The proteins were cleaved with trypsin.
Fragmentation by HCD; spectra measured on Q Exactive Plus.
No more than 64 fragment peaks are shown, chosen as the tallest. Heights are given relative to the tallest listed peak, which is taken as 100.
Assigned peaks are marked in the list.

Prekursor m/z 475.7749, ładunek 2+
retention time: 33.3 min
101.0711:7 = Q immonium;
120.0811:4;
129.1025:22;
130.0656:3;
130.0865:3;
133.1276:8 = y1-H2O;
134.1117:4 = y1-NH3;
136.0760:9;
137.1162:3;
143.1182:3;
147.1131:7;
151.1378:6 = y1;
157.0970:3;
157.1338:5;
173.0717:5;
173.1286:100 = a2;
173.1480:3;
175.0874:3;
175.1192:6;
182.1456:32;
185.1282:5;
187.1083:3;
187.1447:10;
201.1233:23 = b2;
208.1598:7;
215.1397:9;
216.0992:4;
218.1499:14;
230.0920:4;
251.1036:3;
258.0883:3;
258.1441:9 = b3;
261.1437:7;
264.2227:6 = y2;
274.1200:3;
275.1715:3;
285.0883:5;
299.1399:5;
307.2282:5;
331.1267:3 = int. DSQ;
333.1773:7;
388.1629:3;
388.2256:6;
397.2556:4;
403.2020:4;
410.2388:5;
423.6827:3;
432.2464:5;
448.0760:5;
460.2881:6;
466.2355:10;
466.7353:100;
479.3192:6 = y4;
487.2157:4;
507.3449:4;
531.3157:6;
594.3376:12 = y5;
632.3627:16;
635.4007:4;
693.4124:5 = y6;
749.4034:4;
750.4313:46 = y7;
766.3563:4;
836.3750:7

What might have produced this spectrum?
1) SLGVDSQIK[Label:2H(4)] (almost certain)

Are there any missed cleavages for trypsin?
Missed cleavages: none.